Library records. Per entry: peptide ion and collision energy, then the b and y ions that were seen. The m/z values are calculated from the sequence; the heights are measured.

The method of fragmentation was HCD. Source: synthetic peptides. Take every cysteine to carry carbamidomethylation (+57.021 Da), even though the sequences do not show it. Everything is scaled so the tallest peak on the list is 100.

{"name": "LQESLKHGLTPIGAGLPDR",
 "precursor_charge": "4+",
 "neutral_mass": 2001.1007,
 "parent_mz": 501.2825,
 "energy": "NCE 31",
 "peak_mz": [175.119, 194.103, 242.150, 290.146, 371.193, 387.199, 402.228, 500.283, 554.311, 557.304, 602.838, 628.341, 630.346, 652.359, 659.380, 685.363, 687.891, 716.407, 723.409, 751.920],
 "RelativeIntensity": [23, 19, 19, 3, 4, 100, 5, 6, 13, 32, 7, 8, 3, 4, 6, 31, 19, 4, 3, 20],
 "annotation": ["y1", "y3 2+", "b2", "y2", "b3", "y3", "b11 3+", "y4", "b10 2+", "y5", "b11 2+", "y6", "y18 3+", "y13 2+", "b12 2+", "y7", "b13 2+", "y14 2+", "b14 2+", "b15 2+"]}

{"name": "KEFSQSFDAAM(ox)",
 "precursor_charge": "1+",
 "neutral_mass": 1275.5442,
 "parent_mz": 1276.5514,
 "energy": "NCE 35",
 "peak_mz": [166.053, 237.090, 258.145, 308.127, 423.154, 492.245, 570.223, 620.304, 657.255, 707.336, 785.313, 854.404, 872.345, 969.431, 1019.414, 1040.468, 1111.505],
 "RelativeIntensity": [20, 27, 19, 10, 11, 25, 8, 53, 7, 49, 4, 48, 4, 100, 2, 51, 49],
 "annotation": ["y1", "y2", "b2", "y3", "y4", "b4", "y5", "b5", "y6", "b6", "y7", "b7", "y8", "b8", "y9", "b9", "b10"]}

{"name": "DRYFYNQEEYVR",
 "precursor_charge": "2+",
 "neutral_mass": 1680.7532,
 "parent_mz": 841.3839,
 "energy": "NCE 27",
 "peak_mz": [175.119, 272.135, 274.187, 437.251, 558.741, 566.293, 582.267, 623.262, 695.336, 745.330, 783.870, 823.394, 859.373, 937.437, 987.432, 1100.501, 1116.474, 1245.517, 1247.569, 1408.580, 1410.632, 1507.649],
 "RelativeIntensity": [13, 5, 1, 9, 1, 7, 2, 1, 3, 2, 100, 3, 2, 6, 2, 8, 7, 10, 5, 5, 8, 6],
 "annotation": ["y1", "b2", "y2", "y3", "b8 2+", "y4", "b4", "b9 2+", "y5", "b5", "y11 2+", "y6", "b6", "y7", "b7", "y8", "b8", "b9", "y9", "b10", "y10", "b11"]}

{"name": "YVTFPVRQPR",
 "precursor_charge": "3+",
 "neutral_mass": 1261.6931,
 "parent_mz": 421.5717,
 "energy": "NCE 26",
 "peak_mz": [175.119, 263.139, 272.172, 278.669, 328.204, 364.187, 376.730, 400.230, 450.264, 500.788, 550.322, 556.331, 752.453],
 "RelativeIntensity": [1, 8, 1, 1, 1, 1, 6, 1, 7, 100, 20, 1, 1],
 "annotation": ["y1", "b2", "y2", "y4 2+", "y5 2+", "b3", "y6 2+", "y3", "y7 2+", "y8 2+", "y9 2+", "y4", "y6"]}

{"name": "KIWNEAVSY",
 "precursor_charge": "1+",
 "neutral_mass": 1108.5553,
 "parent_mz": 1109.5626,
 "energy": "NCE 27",
 "peak_mz": [269.113, 428.266, 542.309, 568.261, 671.351, 682.304, 742.388, 841.457, 868.384, 928.489],
 "RelativeIntensity": [1, 11, 8, 2, 27, 2, 45, 100, 10, 38],
 "annotation": ["y2", "b3", "b4", "y5", "b5", "y6", "b6", "b7", "y7", "b8"]}

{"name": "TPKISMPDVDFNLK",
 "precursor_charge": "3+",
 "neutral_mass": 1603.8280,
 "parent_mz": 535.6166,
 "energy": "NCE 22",
 "peak_mz": [147.113, 199.108, 260.197, 264.163, 318.671, 327.203, 329.683, 368.205, 374.240, 378.210, 435.723, 440.287, 474.245, 485.257, 521.308, 527.319, 539.766, 542.771, 616.305, 636.335, 639.824, 658.359, 673.326, 703.871, 735.404, 752.397, 850.430, 870.439, 947.483, 969.507],
 "RelativeIntensity": [1, 1, 1, 1, 1, 1, 5, 7, 2, 2, 16, 1, 100, 7, 8, 7, 2, 4, 1, 32, 1, 49, 1, 1, 15, 2, 15, 16, 20, 1],
 "annotation": ["y1", "b2", "y2", "b5 2+", "y5 2+", "b3", "b6 2+", "y6 2+", "y3", "b7 2+", "b8 2+", "b4", "y8 2+", "b9 2+", "y4", "b5", "y9 2+", "b10 2+", "b11 2+", "y5", "y11 2+", "b6", "b12 2+", "y12 2+", "y6", "y13 2+", "y7", "b8", "y8", "b9"]}